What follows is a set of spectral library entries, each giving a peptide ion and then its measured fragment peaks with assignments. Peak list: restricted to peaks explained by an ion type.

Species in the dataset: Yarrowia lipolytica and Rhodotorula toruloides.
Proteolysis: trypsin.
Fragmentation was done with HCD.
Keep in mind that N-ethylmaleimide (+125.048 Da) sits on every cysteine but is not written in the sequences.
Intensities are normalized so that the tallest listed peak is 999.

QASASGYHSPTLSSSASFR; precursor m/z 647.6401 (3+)
110.070 97 immonium H
131.080 39 int(AS-CO)
136.074 24 immonium Y
159.075 40 int(AS)
171.112 27 int(PT-CO)
172.106 141 a2
175.117 35 y1
182.091 56 b2-H2O
183.075 43 b2-NH3
199.107 33 int(PT)
200.102 111 b2
225.096 47 int(HS)
270.107 104 b3-NH3
287.133 31 b3
358.149 29 int(GYH)
392.671 173 b8-H2O(2+)
409.218 47 y3
428.176 49 b5-NH3
436.187 217 b9-H2O(2+)
445.184 60 int(SGYH)
480.257 122 y4
484.214 40 b6-H2O
484.710 29 b10-H2O(2+)
526.769 159 y10(2+)
535.240 38 b11-H2O(2+)
535.738 75 b11-NH3(2+)
567.287 220 y5
629.812 51 y12-H2O(2+)
630.293 65 y12-NH3(2+)
638.819 101 y12(2+)
641.637 999 parent-H2O(3+)
654.319 365 y6
741.351 523 y7
748.860 97 y14(2+)
783.378 82 y15-H2O(2+)
784.325 44 b8-H2O
792.376 251 y15(2+)
818.882 40 y16-H2O(2+)
827.891 105 y16(2+)
854.432 160 y8
862.406 143 y17-H2O(2+)
871.406 546 y17(2+)
872.346 74 b9-NH3
906.927 186 y18(2+)
955.484 89 y9
1052.525 572 y10
1070.455 210 b11-NH3
1139.561 251 y11
1183.530 62 b12-NH3
1276.637 44 y12
Confidence: 0.99

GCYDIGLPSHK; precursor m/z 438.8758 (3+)
110.071 322 immonium H
129.102 201 y1-H2O
130.085 126 y1-NH3
136.075 518 immonium Y
147.113 113 y1
225.627 96 y4-H2O(2+)
234.631 271 y4(2+)
258.091 331 a2
279.098 212 int(YD)
286.082 118 b2
468.256 999 y4
515.274 191 y9(2+)
638.362 434 y6
751.444 182 y7
866.477 142 y8
Confidence: 0.99

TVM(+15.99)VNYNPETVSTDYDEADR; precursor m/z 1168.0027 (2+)
175.118 46 y1
219.114 66 int(VM(+15.99)-CO)
247.110 78 int(VM(+15.99))
348.157 190 b3
447.226 61 b4
490.224 74 y4
524.219 61 int(M(+15.99)VNY)
724.334 104 b6
768.317 124 y6
984.391 104 y8
1071.421 422 y9
1170.488 128 y10
1497.630 999 y13
1611.668 234 y14
1888.778 90 y16
Confidence: 0.99

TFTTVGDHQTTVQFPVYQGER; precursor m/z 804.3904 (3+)
120.080 111 immonium F
175.119 97 y1
221.128 248 a2
249.123 141 b2
424.716 303 y7(2+)
433.209 63 b4-H2O
586.275 72 b11-H2O(2+)
652.302 161 y5
708.849 80 b13(2+)
848.427 999 y7
931.437 64 y16(2+)
980.966 85 y17(2+)
995.496 314 y8
1031.508 64 y18(2+)
1082.030 250 y19(2+)
1123.552 200 y9
1189.534 65 b11
1288.610 141 b12
1416.685 133 b13
1563.738 91 b14
Confidence: 0.99

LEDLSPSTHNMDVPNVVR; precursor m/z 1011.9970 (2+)
175.118 105 y1
243.131 96 b2
358.161 285 b3
584.353 423 y5
641.323 112 y11(2+)
683.420 437 y6
733.363 999 y13(2+)
776.880 297 y14(2+)
833.421 204 y15(2+)
890.940 208 y16(2+)
1043.527 190 y9
1180.586 195 y10
1340.574 249 b12
1439.646 191 b13
1465.721 579 y13
1552.757 141 y14
Confidence: 0.99